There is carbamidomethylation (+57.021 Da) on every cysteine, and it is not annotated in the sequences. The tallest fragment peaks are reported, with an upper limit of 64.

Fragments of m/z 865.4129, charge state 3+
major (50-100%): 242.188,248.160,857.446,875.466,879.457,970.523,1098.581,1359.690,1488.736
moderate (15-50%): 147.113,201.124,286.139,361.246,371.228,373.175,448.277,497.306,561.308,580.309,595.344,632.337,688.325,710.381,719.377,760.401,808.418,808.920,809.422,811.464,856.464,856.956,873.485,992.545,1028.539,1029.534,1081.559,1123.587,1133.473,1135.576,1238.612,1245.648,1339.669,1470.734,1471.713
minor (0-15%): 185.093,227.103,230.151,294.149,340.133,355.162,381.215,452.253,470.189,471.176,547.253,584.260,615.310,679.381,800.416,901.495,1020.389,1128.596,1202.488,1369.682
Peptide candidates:
  LYSM(ox)GCYEISLGDTIGVGTPGLM(ox)K (highly likely, 90%)
Modifications: oxidation on M4 and oxidation on M23 | Precursor error: +2.1 ppm | Share of listed intensity explained: 19% | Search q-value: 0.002 | Protein: Hydroxymethylglutaryl-CoA lyase, mitochondrial (Hmgcl, P97519) | Position in protein: 192-215 | Stretches of unproven order: L1-E8, S10-I15, G16-V17, G18-T19, P20-L22
Peak identities:
- y1, 147.113
- y2-CH4SO, 230.151
- internal LGD, 286.139
- y2, 294.149
- internal SLGD, 373.175
- y5-CH4SO, 497.306
- y5, 561.308
- y7, 719.377
- y9-CH4SO, 811.464
- y9, 875.466
- b8, 1020.389
- b9, 1133.473
- b10-H2O, 1202.488
Likely also present: IKENFQIFDFSLTK/2 at m/z 865.47, with b2 242.188, y2 248.160, y3 361.246, b3 371.228, y4 448.277, y5 595.344, b5 632.337, b6 760.401, y7 857.446, b7 873.485, y8 970.523, y9 1098.581, b9 1135.576, y10 1245.648, y11 1359.690, b11 1369.682, y12 1488.736

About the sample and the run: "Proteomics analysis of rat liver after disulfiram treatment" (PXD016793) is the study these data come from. The sample was prepared from Rattus norvegicus. Conditions of this sample: strain: Sprague-Dawley; material: liver; treatment: none (standard diet alone); dose: 0 mg/kg body weight; medium: standard diet; time: 12 weeks. Protease used: trypsin. Spectra were acquired by HCD fragmentation; the instrument was Q Exactive.